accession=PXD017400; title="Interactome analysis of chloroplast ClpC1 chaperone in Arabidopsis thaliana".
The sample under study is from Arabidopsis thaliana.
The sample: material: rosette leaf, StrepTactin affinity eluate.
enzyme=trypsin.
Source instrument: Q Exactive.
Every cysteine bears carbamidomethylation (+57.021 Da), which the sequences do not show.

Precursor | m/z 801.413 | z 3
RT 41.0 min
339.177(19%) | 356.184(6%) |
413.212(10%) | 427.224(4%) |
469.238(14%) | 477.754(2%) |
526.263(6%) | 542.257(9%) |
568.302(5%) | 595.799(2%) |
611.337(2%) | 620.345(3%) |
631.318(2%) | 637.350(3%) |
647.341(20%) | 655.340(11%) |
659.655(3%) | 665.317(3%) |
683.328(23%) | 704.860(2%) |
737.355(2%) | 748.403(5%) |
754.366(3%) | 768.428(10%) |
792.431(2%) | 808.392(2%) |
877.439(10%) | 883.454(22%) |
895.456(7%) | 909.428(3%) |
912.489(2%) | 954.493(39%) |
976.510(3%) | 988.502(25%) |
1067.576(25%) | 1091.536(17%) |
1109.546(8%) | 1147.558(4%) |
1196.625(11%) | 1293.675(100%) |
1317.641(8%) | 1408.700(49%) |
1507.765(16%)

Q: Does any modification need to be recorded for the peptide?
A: Nope.

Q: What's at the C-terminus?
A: K (lysine).

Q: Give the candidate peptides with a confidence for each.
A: QLNAPLEEVDPEIADIIEHEK
Est. probability: 99%

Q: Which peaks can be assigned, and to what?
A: 413.212 y3+ | 542.257 y4+ | 655.340 y5+ | 768.428 y6+ | 883.454 y7+ | 954.493 y8+ | 477.754 y8++ | 1067.576 y9+ | 1196.625 y10+ | 1293.675 y11+ | 647.341 y11++ | 1408.700 y12+ | 704.860 y12++ | 1507.765 y13+ | 988.502 y17++ | 427.224 b4+ | 895.456 b8+ | 1109.546 b10+ | 469.238 y8-NH3++ | 620.345 b6-NH3+ | 748.403 b7-H2O+ | 877.439 b8-H2O+ | 976.510 b9-H2O+ | 1091.536 b10-H2O+ | 1317.641 b12-H2O+ | 568.302 internal-PLEEV | 683.328 internal-PLEEVD

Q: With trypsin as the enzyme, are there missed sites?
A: The peptide contains none.

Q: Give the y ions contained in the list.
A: y3, y4, y5, y6, y7, y8, y9, y10, y11, y12, y13 and y17.